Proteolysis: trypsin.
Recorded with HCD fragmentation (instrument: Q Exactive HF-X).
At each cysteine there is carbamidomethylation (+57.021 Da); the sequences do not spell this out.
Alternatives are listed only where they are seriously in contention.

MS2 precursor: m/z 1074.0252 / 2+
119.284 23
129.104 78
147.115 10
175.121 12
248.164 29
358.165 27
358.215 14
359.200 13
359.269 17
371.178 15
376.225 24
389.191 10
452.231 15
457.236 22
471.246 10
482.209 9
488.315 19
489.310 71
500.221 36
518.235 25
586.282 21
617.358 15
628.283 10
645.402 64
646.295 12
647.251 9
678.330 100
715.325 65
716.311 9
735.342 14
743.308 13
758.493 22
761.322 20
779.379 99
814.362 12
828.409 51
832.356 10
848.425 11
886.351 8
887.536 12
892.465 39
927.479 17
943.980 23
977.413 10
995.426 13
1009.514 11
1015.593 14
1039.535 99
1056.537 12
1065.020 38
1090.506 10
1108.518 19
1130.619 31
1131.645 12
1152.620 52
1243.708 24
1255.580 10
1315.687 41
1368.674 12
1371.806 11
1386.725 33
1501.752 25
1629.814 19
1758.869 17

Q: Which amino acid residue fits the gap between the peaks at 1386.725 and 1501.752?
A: The match is aspartate (D): gap 115.027, residue mass 115.027.

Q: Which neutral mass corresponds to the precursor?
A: 2146.036 Da, calculated as (m/z − 1.00728) × 2.

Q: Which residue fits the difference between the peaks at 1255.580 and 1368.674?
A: The step is 113.094; leucine or isoleucine (L/I) has residue mass 113.084 and matches it.

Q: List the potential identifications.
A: EMKEQDAYIFITPEYNR (secure)

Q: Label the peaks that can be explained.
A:
175.121 y(1)
371.178 b(3)-H2O
389.191 b(3)
452.231 y(3)
500.221 b(4)-H2O
518.235 b(4)
646.295 b(5)
678.330 y(5)
743.308 b(6)-H2O
761.322 b(6)
779.379 y(6)
832.356 b(7)
892.465 y(7)
943.980 y(15)++
977.413 b(8)-H2O
995.426 b(8)
1039.535 y(8)
1065.020 precursor-H2O++
1090.506 b(9)-H2O
1108.518 b(9)
1152.620 y(9)
1255.580 b(10)
1315.687 y(10)
1368.674 b(11)
1386.725 y(11)
1501.752 y(12)
1629.814 y(13)
1758.869 y(14)
Probably co-isolated: AANNEM[Oxidation]QQLDQEIGVLQTK [z=2] - y(1) 147.115, y(2) 248.164, y(3) 376.225, y(4) 489.310, y(6) 645.402, b(6) 647.251, y(7) 758.493, y(8) 887.536, y(9) 1015.593, y(10) 1130.619, y(11) 1243.708